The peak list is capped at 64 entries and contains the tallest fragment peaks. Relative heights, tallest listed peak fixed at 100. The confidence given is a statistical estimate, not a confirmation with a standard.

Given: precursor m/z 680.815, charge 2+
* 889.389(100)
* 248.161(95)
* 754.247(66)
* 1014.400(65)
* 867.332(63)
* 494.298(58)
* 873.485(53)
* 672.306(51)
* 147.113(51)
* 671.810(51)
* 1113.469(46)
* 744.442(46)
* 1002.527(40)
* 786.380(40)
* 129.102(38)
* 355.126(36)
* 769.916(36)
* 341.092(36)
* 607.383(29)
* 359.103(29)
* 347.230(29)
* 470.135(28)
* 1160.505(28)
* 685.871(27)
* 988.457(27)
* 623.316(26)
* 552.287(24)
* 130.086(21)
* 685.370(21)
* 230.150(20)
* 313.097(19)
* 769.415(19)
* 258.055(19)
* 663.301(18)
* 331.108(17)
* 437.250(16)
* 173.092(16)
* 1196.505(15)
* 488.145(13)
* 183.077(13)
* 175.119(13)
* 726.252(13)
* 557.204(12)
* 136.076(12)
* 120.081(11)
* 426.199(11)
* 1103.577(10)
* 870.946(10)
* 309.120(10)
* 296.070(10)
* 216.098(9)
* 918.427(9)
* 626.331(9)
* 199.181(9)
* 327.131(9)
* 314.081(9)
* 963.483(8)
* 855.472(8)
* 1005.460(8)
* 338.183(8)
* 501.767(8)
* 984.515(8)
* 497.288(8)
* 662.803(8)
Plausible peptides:
1. C(pyrocam)NTEEHIFVTK (confidence 75%)
Neutral mass: 1359.615 Da
Annotation:
* 889.389(100) "n/a"
* 248.161(95) "y2"
* 754.247(66) "b6"
* 1014.400(65) "b8"
* 867.332(63) "b7"
* 494.298(58) "y4"
* 873.485(53) "y7"
* 672.306(51) "precursor-NH3^2+"
* 147.113(51) "y1"
* 671.810(51) "precursor-H2O^2+"
* 1113.469(46) "b9"
* 744.442(46) "y6"
* 1002.527(40) "y8"
* 786.380(40) "n/a"
* 129.102(38) "y1-H2O"
* 355.126(36) "n/a"
* 769.916(36) "n/a"
* 341.092(36) "b3-H2O"
* 607.383(29) "y5"
* 359.103(29) "b3"
* 347.230(29) "y3"
* 470.135(28) "b4-H2O"
* 1160.505(28) "n/a"
* 685.871(27) "n/a"
* 988.457(27) "n/a"
* 623.316(26) "n/a"
* 552.287(24) "y9^2+"
* 130.086(21) "y1-NH3"
* 685.370(21) "n/a"
* 230.150(20) "y2-H2O"
* 313.097(19) "n/a"
* 769.415(19) "n/a"
* 258.055(19) "b2"
* 663.301(18) "n/a"
* 331.108(17) "a3"
* 437.250(16) "y7^2+"
* 173.092(16) "n/a"
* 1196.505(15) "b10-H2O"
* 488.145(13) "b4"
* 183.077(13) "n/a"
* 175.119(13) "n/a"
* 726.252(13) "a6"
* 557.204(12) "n/a"
* 136.076(12) "n/a"
* 120.081(11) "F immonium"
* 426.199(11) "n/a"
* 1103.577(10) "y9"
* 870.946(10) "n/a"
* 309.120(10) "n/a"
* 296.070(10) "n/a"
* 216.098(9) "int. NT"
* 918.427(9) "n/a"
* 626.331(9) "n/a"
* 199.181(9) "n/a"
* 327.131(9) "n/a"
* 314.081(9) "n/a"
* 963.483(8) "n/a"
* 855.472(8) "y7-H2O"
* 1005.460(8) "n/a"
* 338.183(8) "n/a"
* 501.767(8) "y8^2+"
* 984.515(8) "y8-H2O"
* 497.288(8) "int. HIFV"
* 662.803(8) "n/a"

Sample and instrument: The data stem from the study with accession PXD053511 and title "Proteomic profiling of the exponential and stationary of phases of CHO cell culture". Sample origin: Cricetulus griseus. Experimental condition: strain: CHO-K1GS (non-antibody producing); material: cell pellet; medium: CD FortiCHO with 4 mM L-glutamine; treatment: cycloheximide before harvest; dose: 100 µg/ml for 5 min; time: 96 h (exponential phase). The peptides come from proteins digested with trypsin. Data were collected with HCD fragmentation on Orbitrap Eclipse.